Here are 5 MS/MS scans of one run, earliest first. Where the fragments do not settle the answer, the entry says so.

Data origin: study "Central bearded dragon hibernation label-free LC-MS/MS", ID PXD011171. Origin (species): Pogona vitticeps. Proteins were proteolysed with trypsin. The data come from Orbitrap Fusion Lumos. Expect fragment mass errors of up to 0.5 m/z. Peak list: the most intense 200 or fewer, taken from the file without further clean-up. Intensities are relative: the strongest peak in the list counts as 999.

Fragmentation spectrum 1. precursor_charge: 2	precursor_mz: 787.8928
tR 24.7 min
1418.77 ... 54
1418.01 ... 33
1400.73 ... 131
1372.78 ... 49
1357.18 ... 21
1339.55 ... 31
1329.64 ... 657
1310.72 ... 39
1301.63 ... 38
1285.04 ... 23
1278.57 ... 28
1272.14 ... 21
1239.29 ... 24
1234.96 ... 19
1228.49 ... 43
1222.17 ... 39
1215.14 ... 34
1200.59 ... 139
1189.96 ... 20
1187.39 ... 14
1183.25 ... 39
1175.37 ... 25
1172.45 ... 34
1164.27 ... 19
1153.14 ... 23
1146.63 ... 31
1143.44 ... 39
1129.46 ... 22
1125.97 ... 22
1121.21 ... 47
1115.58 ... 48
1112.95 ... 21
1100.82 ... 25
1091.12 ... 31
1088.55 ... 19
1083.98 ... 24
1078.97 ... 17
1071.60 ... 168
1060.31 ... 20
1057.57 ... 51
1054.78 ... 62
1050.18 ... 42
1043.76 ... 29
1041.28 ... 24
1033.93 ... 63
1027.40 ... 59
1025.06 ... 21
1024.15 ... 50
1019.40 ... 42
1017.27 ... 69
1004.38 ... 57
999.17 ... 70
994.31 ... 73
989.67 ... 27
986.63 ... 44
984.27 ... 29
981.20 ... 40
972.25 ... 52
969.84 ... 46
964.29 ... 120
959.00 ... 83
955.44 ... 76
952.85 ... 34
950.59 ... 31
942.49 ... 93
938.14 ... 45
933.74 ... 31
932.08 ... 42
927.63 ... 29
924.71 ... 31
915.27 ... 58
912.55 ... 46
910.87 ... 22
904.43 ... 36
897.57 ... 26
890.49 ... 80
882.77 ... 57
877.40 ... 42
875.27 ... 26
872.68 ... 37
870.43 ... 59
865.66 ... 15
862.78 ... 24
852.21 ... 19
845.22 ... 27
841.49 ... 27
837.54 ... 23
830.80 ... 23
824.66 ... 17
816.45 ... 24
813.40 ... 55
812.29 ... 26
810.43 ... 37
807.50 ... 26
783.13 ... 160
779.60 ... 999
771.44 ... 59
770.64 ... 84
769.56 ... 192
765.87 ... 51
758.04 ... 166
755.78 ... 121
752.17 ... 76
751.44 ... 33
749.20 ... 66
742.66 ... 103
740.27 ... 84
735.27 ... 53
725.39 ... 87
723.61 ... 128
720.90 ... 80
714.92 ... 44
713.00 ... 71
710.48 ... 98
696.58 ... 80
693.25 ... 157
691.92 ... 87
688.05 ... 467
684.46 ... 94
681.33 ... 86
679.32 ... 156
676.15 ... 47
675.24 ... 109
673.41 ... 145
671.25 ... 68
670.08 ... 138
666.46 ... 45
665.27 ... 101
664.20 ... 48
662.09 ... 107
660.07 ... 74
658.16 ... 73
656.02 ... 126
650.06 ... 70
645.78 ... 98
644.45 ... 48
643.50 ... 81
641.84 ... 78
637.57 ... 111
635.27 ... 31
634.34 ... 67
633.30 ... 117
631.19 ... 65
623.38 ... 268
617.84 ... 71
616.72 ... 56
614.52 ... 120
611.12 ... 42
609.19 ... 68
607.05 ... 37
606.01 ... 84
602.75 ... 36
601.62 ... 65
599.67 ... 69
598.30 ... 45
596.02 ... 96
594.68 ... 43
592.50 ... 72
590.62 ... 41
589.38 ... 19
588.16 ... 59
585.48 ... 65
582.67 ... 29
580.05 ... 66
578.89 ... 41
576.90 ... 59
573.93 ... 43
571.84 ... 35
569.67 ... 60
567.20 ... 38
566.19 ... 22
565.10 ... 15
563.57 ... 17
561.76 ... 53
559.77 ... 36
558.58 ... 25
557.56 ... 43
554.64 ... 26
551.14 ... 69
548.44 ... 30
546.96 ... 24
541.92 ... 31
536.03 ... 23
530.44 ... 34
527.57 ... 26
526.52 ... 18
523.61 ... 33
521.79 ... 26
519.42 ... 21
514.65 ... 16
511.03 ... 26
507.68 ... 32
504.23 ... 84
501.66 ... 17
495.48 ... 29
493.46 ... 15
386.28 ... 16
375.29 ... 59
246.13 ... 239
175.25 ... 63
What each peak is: none made
Peptide matches: unidentified

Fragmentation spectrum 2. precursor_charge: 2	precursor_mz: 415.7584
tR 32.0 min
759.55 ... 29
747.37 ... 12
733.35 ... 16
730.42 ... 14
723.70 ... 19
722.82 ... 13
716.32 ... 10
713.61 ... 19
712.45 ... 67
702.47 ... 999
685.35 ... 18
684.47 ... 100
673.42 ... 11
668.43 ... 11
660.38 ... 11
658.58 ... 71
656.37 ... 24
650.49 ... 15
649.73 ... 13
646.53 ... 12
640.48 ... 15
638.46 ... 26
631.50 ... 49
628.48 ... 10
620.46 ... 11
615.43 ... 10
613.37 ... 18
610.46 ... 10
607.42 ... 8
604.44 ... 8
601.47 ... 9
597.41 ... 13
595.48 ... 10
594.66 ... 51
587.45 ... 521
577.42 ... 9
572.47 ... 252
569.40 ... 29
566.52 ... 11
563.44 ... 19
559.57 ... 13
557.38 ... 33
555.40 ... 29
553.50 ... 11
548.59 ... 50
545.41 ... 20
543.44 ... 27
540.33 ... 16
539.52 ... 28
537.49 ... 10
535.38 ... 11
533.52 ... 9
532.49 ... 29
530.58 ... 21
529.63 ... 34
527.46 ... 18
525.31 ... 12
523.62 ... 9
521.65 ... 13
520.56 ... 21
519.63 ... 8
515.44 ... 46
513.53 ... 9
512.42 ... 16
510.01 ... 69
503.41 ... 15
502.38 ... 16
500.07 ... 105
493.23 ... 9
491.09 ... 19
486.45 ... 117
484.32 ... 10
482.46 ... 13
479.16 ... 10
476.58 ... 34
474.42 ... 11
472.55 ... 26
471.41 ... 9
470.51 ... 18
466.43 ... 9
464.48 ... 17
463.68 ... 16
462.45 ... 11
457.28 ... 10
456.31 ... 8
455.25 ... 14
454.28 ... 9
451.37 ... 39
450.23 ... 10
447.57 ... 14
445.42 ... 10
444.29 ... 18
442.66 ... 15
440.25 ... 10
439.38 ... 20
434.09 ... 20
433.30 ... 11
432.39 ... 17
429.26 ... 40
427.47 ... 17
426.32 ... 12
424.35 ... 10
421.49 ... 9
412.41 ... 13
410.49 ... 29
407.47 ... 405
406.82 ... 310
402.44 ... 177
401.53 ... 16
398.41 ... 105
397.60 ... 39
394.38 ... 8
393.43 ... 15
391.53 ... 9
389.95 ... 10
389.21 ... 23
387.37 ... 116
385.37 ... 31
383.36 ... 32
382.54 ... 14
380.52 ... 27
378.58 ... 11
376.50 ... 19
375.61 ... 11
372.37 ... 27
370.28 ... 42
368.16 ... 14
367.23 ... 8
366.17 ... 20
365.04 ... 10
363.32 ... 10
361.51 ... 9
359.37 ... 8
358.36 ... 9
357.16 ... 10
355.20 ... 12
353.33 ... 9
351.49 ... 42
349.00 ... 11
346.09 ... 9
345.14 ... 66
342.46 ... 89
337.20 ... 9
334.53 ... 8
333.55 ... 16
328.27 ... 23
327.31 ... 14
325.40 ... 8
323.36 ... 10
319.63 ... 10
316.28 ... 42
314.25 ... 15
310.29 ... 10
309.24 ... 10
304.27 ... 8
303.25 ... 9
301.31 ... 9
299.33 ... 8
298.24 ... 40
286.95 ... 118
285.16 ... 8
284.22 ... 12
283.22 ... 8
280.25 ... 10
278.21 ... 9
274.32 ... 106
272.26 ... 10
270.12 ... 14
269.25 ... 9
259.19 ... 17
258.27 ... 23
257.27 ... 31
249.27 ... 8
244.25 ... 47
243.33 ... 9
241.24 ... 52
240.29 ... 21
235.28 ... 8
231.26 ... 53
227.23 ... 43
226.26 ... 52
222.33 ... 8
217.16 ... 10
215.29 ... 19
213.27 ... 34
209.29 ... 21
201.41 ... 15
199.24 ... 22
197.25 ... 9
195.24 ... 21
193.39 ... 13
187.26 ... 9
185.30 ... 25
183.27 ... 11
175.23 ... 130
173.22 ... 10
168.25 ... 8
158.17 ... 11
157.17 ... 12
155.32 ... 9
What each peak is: none made
Peptide matches: not identified

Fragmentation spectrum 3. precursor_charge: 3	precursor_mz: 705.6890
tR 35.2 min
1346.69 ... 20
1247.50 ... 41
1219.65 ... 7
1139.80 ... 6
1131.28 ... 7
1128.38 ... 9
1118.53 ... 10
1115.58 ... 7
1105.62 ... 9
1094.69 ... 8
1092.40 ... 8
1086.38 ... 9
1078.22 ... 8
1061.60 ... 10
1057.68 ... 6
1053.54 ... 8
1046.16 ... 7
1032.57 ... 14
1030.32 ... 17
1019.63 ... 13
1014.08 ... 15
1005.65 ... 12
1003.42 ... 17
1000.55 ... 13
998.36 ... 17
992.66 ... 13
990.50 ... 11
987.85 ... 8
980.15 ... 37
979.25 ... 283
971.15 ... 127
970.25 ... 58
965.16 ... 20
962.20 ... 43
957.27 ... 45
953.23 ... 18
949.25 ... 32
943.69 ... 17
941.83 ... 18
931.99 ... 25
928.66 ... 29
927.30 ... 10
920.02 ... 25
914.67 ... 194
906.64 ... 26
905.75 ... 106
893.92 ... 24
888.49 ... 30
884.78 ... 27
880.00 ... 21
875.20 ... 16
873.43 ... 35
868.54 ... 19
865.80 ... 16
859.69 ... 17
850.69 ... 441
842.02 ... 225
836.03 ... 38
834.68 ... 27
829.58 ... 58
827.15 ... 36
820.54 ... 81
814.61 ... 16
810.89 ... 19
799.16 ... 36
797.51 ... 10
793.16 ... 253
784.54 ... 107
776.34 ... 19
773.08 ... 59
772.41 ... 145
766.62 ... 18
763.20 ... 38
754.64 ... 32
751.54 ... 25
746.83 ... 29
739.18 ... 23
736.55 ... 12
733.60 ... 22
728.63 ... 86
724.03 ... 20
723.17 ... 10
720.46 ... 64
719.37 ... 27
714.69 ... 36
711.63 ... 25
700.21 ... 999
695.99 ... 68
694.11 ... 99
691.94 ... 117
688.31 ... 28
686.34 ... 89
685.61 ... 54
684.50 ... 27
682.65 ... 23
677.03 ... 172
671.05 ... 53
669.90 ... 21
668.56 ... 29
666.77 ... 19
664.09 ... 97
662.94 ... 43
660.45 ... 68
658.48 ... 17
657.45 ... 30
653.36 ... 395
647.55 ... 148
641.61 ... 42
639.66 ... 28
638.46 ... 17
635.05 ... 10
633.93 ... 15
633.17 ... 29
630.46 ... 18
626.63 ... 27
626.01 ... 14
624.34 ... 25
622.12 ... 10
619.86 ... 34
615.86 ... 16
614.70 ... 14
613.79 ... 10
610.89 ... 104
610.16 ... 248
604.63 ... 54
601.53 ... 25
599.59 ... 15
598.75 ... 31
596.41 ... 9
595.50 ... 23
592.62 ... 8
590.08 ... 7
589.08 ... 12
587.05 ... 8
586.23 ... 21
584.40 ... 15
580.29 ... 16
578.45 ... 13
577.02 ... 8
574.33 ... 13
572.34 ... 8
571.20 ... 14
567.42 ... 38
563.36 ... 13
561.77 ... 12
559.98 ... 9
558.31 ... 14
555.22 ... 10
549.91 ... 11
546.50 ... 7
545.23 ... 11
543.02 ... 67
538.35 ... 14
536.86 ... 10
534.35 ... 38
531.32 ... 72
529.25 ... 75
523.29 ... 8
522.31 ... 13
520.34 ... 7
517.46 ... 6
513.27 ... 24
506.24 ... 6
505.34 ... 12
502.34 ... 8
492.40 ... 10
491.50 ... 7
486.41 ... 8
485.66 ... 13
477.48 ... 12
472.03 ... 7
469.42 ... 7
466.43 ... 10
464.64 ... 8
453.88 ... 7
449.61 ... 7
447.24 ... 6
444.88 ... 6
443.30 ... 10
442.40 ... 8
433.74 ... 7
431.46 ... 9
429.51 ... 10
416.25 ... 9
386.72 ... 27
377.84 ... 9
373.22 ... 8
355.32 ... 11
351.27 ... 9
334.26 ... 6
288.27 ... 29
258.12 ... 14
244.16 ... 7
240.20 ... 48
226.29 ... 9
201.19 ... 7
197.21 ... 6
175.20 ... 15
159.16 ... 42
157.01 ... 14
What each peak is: none made
Peptide matches: unidentified

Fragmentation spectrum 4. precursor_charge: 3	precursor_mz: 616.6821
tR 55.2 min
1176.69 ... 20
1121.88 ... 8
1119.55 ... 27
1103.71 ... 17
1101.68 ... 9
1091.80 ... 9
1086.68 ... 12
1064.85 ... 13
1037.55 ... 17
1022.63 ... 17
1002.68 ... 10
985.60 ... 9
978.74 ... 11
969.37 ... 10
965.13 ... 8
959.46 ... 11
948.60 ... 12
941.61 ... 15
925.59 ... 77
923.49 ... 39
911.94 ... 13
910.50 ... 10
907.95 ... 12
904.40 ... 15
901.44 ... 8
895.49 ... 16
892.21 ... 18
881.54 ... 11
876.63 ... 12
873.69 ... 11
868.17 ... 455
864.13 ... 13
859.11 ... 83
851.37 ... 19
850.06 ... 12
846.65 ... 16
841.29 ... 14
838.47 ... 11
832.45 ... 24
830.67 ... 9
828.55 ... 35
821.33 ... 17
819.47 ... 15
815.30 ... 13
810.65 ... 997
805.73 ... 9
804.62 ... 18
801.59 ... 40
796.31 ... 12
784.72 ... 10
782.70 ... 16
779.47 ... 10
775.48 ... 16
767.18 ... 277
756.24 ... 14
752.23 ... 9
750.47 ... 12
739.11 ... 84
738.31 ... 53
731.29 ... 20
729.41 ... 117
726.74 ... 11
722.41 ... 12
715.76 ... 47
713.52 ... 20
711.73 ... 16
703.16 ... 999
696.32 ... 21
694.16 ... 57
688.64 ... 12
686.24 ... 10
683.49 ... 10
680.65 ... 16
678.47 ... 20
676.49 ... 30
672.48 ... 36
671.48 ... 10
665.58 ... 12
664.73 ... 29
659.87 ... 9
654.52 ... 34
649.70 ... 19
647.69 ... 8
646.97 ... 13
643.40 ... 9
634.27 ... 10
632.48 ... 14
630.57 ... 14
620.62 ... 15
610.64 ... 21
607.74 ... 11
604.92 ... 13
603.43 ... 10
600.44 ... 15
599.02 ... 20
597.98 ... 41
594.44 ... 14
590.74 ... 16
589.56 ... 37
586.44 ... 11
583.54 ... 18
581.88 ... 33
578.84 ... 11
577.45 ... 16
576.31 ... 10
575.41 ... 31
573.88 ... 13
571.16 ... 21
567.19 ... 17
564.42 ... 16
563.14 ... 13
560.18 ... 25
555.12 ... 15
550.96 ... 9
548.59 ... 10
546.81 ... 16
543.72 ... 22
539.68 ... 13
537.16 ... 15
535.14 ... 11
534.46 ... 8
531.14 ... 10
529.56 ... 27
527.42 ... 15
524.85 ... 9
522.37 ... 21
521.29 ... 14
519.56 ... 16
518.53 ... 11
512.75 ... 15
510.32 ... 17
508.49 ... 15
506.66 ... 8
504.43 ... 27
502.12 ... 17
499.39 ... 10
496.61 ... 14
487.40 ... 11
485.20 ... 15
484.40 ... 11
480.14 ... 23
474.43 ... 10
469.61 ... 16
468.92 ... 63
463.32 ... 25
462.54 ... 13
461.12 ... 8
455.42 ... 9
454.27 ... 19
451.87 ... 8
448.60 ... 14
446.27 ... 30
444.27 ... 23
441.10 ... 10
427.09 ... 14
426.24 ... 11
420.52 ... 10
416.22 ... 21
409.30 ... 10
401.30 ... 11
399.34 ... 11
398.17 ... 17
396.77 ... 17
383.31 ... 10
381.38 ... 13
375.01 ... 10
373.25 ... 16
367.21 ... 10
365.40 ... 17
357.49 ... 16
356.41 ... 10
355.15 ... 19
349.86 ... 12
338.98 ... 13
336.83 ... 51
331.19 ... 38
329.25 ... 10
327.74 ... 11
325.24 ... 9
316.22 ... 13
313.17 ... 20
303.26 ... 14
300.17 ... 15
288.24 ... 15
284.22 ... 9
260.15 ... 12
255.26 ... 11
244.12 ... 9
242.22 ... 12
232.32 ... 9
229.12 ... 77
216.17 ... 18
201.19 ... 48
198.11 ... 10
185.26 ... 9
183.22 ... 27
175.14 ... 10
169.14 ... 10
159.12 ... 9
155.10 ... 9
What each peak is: none made
Peptide matches: not identified

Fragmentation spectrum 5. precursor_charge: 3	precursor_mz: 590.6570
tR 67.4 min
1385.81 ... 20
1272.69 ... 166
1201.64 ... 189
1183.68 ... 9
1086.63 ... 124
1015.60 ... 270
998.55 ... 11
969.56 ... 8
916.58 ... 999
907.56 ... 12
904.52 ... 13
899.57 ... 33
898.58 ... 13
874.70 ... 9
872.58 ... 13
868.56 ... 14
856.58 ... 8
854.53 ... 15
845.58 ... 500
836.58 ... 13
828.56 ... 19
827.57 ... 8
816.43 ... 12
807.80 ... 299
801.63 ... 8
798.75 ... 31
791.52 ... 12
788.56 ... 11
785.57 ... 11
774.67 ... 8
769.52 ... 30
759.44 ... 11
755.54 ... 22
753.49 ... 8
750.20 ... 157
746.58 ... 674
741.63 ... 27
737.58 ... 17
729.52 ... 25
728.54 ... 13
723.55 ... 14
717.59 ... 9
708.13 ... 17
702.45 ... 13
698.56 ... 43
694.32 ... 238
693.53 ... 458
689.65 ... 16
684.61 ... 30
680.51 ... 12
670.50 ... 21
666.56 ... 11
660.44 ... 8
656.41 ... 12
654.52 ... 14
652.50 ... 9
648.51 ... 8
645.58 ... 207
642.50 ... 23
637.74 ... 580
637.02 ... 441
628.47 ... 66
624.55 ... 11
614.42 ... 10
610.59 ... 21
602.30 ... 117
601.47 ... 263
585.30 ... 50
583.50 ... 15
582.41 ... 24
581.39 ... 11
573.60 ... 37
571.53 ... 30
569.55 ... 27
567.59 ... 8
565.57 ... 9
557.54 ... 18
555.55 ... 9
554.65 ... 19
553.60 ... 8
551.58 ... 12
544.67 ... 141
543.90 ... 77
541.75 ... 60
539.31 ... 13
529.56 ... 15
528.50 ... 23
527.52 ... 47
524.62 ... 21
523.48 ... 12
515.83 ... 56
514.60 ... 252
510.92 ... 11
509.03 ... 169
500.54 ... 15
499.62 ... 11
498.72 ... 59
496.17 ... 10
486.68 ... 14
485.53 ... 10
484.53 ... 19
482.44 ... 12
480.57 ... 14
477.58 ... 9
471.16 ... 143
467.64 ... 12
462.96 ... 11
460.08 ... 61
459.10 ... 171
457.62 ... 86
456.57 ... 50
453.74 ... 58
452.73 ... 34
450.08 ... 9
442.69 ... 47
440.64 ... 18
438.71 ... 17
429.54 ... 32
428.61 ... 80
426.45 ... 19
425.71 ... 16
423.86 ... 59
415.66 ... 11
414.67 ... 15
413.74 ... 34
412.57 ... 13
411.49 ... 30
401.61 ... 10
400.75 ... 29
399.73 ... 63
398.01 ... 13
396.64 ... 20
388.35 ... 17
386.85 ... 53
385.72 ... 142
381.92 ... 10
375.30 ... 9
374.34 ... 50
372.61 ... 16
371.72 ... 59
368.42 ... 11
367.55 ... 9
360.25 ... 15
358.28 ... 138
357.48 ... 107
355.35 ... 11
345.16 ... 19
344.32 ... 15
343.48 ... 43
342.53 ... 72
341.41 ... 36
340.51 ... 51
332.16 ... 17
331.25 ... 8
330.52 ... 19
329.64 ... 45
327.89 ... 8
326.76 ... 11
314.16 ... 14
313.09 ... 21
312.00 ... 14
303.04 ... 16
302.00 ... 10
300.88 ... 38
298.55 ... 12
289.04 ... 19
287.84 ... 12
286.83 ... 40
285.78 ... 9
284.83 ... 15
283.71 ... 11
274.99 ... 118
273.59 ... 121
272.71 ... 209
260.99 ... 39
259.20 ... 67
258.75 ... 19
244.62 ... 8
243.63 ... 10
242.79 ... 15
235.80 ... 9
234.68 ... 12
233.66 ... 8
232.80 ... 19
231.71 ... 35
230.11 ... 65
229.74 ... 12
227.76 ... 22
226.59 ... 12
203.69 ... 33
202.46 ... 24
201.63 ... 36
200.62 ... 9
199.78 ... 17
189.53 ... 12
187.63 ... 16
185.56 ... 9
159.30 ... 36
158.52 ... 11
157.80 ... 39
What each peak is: none made
Peptide matches: none found